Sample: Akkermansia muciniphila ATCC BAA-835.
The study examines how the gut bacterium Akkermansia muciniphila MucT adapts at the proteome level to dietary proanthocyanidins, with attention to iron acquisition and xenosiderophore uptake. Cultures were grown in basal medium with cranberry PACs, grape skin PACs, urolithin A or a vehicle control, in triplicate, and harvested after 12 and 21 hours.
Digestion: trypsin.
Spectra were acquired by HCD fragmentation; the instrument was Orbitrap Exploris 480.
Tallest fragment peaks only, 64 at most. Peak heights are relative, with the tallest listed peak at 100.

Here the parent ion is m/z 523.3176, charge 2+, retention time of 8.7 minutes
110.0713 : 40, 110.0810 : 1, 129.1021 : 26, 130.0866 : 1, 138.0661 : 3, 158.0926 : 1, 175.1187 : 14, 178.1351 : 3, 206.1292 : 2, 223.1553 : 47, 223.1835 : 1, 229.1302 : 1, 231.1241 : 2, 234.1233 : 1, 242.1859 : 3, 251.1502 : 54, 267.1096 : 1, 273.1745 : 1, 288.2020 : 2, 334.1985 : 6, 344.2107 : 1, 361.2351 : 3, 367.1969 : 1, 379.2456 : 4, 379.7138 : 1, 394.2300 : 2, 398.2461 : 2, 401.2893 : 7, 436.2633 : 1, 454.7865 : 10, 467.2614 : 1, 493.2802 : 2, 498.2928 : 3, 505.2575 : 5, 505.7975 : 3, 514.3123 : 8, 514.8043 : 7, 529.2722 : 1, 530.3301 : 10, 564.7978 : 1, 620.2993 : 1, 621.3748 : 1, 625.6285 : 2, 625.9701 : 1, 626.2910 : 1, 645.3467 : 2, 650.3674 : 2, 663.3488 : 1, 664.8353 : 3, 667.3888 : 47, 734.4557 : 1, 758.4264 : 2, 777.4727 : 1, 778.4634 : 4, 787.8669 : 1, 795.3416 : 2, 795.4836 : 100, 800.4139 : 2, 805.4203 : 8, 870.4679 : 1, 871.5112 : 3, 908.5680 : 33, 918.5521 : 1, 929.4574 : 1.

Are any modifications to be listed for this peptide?
Nope.

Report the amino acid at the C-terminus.
R, arginine.

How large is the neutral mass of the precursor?
Applying (m/z − 1.00728) × 2 yields 1044.621 Da.

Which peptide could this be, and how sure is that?
HLKHELLR - secure

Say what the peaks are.
110.0713 is imm(H); 158.0926 is y1-17; 175.1187 is y1; 223.1553 is a2; 242.1859 is LK internal; 251.1502 is b2; 267.1096 is HE internal; 288.2020 is y2; 334.1985 is y5^2; 361.2351 is b3-18; 379.2456 is b3; 398.2461 is y6^2; 401.2893 is y3; 436.2633 is b7^2; 454.7865 is y7^2; 493.2802 is HELL internal; 498.2928 is b4-18; 514.3123 is prec-18^2; 514.8043 is prec-17^2; 530.3301 is y4; 645.3467 is b5; 650.3674 is y5-17; 667.3888 is y5; 758.4264 is b6; 777.4727 is y6-18; 778.4634 is y6-17; 795.4836 is y6; 871.5112 is b7; 908.5680 is y7

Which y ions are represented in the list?
y1, y2, y3, y4, y5, y6 and y7.

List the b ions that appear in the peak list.
b2, b3, b5, b6 and b7.

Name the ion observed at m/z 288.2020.
mz=288.2020; ion=y2; description=the last 2 residues (LR), charge 1+

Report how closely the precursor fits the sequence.
Calc. m/z 523.3169, error +1.3 ppm.